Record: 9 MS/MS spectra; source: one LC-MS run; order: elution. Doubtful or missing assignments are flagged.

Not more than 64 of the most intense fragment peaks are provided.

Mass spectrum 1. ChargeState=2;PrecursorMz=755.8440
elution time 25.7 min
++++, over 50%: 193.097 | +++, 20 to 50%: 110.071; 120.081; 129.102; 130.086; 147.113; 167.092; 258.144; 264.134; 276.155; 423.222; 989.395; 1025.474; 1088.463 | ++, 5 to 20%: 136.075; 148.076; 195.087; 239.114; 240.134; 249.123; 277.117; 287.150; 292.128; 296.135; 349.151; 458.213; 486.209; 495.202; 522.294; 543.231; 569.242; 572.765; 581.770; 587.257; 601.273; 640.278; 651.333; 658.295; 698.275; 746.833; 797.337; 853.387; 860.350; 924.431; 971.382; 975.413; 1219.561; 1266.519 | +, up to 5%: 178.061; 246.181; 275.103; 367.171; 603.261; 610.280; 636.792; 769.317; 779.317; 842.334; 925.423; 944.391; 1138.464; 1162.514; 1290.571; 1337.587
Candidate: (cam)-YAGHTASDEVFEK
Confidence: moderate, 70%
Fragment ions:
ion	m/z
immonium H	110.071
immonium F	120.081
y1-H2O	129.102
y1-NH3	130.086
immonium Y	136.075
y1	147.113
int GH-CO	167.092
a1	193.097
int GH	195.087
int HT	239.114
int FE-CO	249.123
y2-H2O	258.144
a2	264.134
y2	276.155
int FE	277.117
b2	292.128
int GHT	296.135
b3	349.151
int AGHT	367.171
y3	423.222
a4	458.213
b4	486.209
b9 2+	495.202
y4	522.294
b5-H2O	569.242
y10-H2O 2+	572.765
y10 2+	581.770
b5	587.257
y11-H2O 2+	601.273
y11 2+	610.280
y12-H2O 2+	636.792
b6-H2O	640.278
y5	651.333
b6	658.295
precursor-H2O 2+	746.833
b8-H2O	842.334
y7	853.387
b8	860.350
y8	924.431
b9-H2O	971.382
b9	989.395
y9	1025.474
b10	1088.463
y11	1219.561

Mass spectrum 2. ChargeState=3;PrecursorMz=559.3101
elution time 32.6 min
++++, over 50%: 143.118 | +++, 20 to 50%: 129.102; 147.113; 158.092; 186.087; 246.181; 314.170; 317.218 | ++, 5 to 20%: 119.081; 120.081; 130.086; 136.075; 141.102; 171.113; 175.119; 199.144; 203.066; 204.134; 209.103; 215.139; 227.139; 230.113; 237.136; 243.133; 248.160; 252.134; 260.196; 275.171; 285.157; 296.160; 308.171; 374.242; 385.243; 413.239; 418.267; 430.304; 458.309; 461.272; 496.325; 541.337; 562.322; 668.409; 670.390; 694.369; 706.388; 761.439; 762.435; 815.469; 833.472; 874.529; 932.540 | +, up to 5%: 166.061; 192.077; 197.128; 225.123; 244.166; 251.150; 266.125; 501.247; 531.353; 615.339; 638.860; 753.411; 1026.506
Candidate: (cam)-LTQDSSLLHQHVLK
Confidence: weak, 55%
Next best: LTQD(cam)SSLLHQHVLK, very weak, 5%
Fragment ions for the leading candidate:
ion	m/z
y1-H2O	129.102
y1-NH3	130.086
a1	143.118
y1	147.113
b1	171.113
a2	244.166
y2	260.196
y4	496.325
y11 2+	638.860
y12-NH3 2+	694.369
y13 2+	753.411
y6	761.439
y7	874.529

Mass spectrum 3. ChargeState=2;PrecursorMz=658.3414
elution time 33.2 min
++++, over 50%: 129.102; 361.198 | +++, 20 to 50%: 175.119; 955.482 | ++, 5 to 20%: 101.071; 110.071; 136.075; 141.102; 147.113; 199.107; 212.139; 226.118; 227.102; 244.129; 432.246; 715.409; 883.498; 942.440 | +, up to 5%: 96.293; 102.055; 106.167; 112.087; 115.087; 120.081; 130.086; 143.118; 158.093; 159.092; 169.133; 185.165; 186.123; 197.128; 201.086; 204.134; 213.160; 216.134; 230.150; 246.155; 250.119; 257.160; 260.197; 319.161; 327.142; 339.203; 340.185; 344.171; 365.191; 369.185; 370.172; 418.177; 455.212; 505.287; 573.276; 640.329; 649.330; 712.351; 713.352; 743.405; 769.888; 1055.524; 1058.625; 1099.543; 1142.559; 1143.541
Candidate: (cam)-VSITERPDWR
Confidence: moderate, 75%
Fragment ions:
ion	m/z
immonium E	102.055
immonium R-NH3	112.087
a1	129.102
y1-NH3	158.093
immonium W	159.092
y1	175.119
a2	216.134
b2-H2O	226.118
b2	244.129
b3-H2O	339.203
y2-NH3	344.171
y2	361.198
y5 2+	365.191
int RPD	369.185
y4	573.276
precursor-H2O 2+	649.330
y5-NH3	712.351
a6	715.409
b6	743.405
y7-NH3	942.440
b8	955.482
y8-NH3	1055.524
y9-NH3	1142.559

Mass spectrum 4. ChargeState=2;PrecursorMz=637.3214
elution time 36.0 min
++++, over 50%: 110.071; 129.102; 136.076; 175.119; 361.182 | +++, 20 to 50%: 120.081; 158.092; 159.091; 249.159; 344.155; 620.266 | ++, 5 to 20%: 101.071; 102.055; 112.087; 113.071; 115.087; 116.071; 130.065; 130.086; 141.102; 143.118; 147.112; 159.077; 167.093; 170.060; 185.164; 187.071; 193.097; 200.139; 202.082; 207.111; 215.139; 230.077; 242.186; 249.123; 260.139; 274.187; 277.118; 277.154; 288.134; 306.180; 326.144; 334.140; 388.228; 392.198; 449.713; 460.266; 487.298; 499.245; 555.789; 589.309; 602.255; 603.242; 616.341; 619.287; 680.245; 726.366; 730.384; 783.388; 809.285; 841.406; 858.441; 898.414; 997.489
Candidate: YLVDH(cam)EWVR
Confidence: moderate, 75%
Fragment ions:
ion	m/z
immonium E	102.055
immonium H	110.071
immonium R-NH3	112.087
immonium Y	136.076
y1-NH3	158.092
immonium W	159.091
y1	175.119
a2	249.159
y2	274.187
b2	277.154
y5 2+	392.198
y6 2+	449.713
y3	460.266
y7 2+	499.245
y8 2+	555.789
y4	589.309
y5	783.388
y6	898.414
y7	997.489

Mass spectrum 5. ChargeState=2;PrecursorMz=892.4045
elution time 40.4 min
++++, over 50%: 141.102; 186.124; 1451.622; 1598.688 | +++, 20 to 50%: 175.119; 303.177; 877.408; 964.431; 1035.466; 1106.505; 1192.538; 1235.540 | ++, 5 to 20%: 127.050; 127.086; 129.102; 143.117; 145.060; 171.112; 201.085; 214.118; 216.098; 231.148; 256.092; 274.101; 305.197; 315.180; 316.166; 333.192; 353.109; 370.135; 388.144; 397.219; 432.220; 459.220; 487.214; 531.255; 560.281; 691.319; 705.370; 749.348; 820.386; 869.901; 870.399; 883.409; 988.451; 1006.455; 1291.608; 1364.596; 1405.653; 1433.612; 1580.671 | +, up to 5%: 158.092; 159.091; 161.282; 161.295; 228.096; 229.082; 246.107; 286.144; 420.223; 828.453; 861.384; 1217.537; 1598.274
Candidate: (cam)-KFSEEAASWMQEQR
Confidence: strong, 90%
Fragment ions:
ion	m/z
y1-NH3	158.092
immonium W	159.091
y1	175.119
b1	186.124
int EA	201.085
y2	303.177
a2	305.197
b2-H2O	315.180
b2-NH3	316.166
b2	333.192
b3	420.223
y3	432.220
b4-H2O	531.255
y4	560.281
y5	691.319
b6	749.348
b7	820.386
precursor-H2O 2+	883.409
y7	964.431
y8	1035.466
y9	1106.505
y10-H2O	1217.537
y10	1235.540
y11	1364.596
y12-H2O	1433.612
y12	1451.622
y13-H2O	1580.671
y13	1598.688

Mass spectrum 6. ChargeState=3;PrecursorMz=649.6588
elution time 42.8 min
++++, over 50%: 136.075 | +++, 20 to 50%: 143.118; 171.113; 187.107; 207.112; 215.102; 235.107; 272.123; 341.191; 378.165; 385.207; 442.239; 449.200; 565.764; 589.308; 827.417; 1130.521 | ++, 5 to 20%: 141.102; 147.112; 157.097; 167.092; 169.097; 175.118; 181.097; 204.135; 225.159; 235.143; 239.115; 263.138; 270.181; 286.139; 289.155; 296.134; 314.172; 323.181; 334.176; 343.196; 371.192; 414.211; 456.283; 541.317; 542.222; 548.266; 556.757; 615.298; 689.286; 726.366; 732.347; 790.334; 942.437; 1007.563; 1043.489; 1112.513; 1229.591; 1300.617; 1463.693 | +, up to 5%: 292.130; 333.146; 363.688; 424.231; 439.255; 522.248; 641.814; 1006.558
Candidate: LGVDVYAVSTDTHFTH(cam)K
Confidence: weak, 45%
Next best: LGVDVYAVSTDTHFTHK(cam), very weak, 30%
Fragment ions for the leading candidate:
ion	m/z
immonium Y	136.075
a2	143.118
y1	147.112
int GV	157.097
int VS-H2O	169.097
b2	171.113
int VS	187.107
int YA-CO	207.112
int VD	215.102
int YA	235.107
int VY-CO	235.143
int TH	239.115
int VY	263.138
b3	270.181
int GVD	272.123
int TH(cam)	296.134
int VDV	314.172
y2-H2O	323.181
int VYA	334.176
y2	341.191
y5 2+	363.688
int GVDV	371.192
int DVY	378.165
b4	385.207
y6 2+	414.211
y3-H2O	424.231
y3	442.239
int DVYA	449.200
y8 2+	522.248
y9-H2O 2+	556.757
y9 2+	565.764
y4	589.308
y10 2+	615.298
y11-H2O 2+	641.814
y5	726.366
y12 2+	732.347
y6	827.417
y7	942.437
y8	1043.489
y9-H2O	1112.513
y9	1130.521
y10	1229.591
y11	1300.617
y12	1463.693

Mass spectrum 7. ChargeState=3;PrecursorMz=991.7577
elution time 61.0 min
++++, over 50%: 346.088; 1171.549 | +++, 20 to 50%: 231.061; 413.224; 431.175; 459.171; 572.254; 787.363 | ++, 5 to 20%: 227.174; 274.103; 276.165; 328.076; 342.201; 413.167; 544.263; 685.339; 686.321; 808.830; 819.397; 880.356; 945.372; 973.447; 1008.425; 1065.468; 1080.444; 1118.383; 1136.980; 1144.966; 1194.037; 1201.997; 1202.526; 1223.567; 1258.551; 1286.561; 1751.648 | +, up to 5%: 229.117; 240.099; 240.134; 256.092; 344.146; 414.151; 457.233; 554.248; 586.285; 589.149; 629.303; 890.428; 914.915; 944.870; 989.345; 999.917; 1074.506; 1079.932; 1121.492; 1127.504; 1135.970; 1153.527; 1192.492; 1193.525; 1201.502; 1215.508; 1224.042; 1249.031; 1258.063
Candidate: DDDILILTADHGC(gsh)DPTWTGTDHTR
Confidence: strong, 85%
Fragment ions:
ion	m/z
int IL	227.174
int DI	229.117
b2	231.061
int GTD-H2O	256.092
int GTD	274.103
y2	276.165
b3-H2O	328.076
int DIL	342.201
int DDI	344.146
b3	346.088
y3	413.224
a4	431.175
b4	459.171
a5	544.263
b5-H2O	554.248
b5	572.254
y10 2+	586.285
y5	629.303
b6	685.339
y6	686.321
y7	787.363
y14 2+	944.870
y14 2+ iso1	945.372
y8	973.447
y9	1074.506
y18-H2O 2+	1135.970
y18 2+	1144.966
y10-H2O	1153.527
y10	1171.549
y19-H2O 2+	1192.492
y19 2+	1201.502
y20-H2O 2+	1249.031
y20 2+	1258.063
y11	1286.561

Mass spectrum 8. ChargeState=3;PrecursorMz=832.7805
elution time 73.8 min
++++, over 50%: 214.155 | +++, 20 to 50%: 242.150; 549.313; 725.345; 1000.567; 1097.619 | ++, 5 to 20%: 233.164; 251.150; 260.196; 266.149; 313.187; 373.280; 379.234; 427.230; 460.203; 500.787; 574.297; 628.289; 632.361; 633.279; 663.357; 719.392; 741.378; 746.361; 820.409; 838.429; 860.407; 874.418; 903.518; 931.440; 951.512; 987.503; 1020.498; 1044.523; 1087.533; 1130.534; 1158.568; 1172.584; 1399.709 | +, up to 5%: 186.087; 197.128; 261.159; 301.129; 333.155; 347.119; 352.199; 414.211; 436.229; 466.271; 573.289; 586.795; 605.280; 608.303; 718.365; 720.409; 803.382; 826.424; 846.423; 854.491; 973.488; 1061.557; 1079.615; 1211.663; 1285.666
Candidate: (cam)-ALANFYHLGQLNPPALSGSDILK
Confidence: moderate, 70%
Fragment ions:
ion	m/z
int AN	186.087
a2	214.155
b2	242.150
int HL	251.150
y2	260.196
int PPA	266.149
int YH	301.129
b3	313.187
int ANF	333.155
int SGSD	347.119
y3	373.280
int PPAL	379.234
int YHL	414.211
b4	427.230
int HLGQ	436.229
y10 2+	500.787
y11 2+	549.313
b5	574.297
b10 2+	586.795
y6	632.361
y7	719.392
a7	846.423
b7	874.418
y9	903.518
b8	987.503
y10	1000.567
b9	1044.523
y11-H2O	1079.615
y11	1097.619
b10	1172.584
y12	1211.663
b11	1285.666
b12	1399.709

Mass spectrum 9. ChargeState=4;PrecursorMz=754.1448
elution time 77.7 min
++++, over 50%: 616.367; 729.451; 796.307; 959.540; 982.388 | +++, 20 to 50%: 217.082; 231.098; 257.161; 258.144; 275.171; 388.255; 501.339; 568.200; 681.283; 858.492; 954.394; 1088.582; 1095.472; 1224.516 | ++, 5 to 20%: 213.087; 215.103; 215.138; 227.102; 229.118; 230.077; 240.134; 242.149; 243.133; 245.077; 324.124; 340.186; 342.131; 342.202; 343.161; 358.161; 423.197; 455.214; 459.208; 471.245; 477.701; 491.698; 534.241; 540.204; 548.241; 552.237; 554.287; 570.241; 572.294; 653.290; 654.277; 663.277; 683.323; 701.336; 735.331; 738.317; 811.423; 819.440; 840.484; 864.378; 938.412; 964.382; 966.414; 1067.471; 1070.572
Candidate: DVNDLPELLKAQIAHFFEHYKDLEK at M+1
Confidence: very weak, 30%
Fragment ions:
ion	m/z
b2	215.103
y2-H2O	258.144
y20 3+	819.440

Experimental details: The origin of the sample is Escherichia coli. The protease here was trypsin. The fragmentation method was HCD, and the measurements were made on Q Exactive.